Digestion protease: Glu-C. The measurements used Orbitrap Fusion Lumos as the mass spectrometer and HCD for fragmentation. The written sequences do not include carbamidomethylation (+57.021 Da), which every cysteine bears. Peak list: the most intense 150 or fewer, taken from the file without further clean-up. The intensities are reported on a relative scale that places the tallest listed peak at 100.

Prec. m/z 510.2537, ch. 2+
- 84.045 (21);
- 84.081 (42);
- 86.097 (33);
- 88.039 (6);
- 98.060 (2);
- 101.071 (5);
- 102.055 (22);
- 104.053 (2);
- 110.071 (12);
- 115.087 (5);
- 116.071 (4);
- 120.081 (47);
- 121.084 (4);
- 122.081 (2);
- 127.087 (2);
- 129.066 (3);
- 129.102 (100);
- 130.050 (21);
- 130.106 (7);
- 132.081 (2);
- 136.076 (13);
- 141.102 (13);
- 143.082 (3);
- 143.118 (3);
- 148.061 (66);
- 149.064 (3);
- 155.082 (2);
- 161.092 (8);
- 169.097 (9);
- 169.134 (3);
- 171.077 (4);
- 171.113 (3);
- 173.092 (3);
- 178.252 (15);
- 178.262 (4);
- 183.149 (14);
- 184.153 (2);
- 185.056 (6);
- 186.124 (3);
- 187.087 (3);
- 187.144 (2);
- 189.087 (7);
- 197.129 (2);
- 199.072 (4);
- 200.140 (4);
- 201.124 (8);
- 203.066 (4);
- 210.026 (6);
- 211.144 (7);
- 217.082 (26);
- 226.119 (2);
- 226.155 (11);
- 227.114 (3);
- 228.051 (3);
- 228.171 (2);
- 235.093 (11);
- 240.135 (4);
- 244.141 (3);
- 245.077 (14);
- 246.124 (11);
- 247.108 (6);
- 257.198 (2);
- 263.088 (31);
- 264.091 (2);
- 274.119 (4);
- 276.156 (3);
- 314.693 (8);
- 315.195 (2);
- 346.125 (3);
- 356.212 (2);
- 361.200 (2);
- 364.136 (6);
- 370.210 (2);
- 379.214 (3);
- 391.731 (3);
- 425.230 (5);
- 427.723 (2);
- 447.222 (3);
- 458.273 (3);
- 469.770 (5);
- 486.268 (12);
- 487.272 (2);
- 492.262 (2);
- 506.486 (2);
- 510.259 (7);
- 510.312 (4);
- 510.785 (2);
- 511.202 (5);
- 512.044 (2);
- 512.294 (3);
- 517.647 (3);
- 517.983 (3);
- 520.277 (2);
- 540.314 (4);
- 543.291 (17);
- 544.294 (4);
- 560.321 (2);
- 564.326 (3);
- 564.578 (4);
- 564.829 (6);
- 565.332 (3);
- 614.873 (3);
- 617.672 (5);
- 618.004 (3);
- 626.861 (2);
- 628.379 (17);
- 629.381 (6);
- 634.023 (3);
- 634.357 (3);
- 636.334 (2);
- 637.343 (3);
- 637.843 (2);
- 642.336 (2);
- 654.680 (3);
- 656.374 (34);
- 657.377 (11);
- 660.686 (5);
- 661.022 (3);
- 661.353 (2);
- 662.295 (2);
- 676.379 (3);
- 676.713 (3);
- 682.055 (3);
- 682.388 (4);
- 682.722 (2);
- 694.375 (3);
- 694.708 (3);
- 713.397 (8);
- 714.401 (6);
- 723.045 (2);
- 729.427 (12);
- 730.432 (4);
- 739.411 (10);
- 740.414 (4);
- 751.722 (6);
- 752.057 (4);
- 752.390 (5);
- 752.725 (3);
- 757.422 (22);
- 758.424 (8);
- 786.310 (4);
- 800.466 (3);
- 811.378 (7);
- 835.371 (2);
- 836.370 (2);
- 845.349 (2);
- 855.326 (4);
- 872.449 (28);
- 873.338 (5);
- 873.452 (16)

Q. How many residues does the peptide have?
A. 9 amino acid residues.

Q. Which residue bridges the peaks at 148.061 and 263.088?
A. The step is 115.027; aspartate (D) has residue mass 115.027 and matches it.

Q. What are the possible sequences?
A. SRLEGLTDE, probability 0.99

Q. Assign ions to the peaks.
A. 148.061 y1, 656.374 b6, 86.097 imm L/I, 263.088 y2, 872.449 b8, 102.055 imm E, 757.422 b7, 130.050 y1-H2O, 84.045 imm E-H2O, 543.291 b5, 628.379 a6, 873.452 b8 M+1, 245.077 y2-H2O, 486.268 b4, 729.427 a7, 657.377 b6 M+1, 739.411 b7-H2O, 758.424 b7 M+1, 629.381 a6 M+1, 88.039 imm D, 364.136 y3, 730.432 a7 M+1, 740.414 b7-H2O M+1, 544.294 b5 M+1, 149.064 y1 M+1, 227.114 b2-NH3, 458.273 a4, 346.125 y3-H2O, 379.214 b7^2+, 244.141 b2, 487.272 b4 M+1, 427.723 b8-H2O^2+, 370.210 b7-H2O^2+, 264.091 y2 M+1